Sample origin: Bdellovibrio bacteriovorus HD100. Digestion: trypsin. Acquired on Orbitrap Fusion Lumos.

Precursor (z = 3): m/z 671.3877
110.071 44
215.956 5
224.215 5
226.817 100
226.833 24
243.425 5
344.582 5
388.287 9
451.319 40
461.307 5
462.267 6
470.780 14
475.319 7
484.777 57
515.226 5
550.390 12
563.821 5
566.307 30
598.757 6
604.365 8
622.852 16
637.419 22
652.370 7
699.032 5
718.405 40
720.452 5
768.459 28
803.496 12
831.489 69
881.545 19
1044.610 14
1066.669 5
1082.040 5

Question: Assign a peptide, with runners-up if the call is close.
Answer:
1. [+304.2071]-GLENLHYLMSVK[+304.2071] - almost certain, 99%

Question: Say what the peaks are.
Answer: {"b(5)": 831.489, "b(6) 2+": 484.777, "immonium H": 110.071, "b(4)": 718.405, "y(1)": 451.319, "b(7) 2+": 566.307, "y(4)": 768.459, "y(3)": 637.419, "y(5)": 881.545, "b(8) 2+": 622.852, "y(6)": 1044.610, "a(5)": 803.496, "y(2)": 550.390, "b(3)": 604.365, "b(2)": 475.319}

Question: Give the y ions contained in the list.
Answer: y1, y2, y3, y4, y5 and y6.

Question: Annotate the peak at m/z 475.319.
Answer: m/z 475.319 is b(2): the first 2 residues (GL), charge 1+.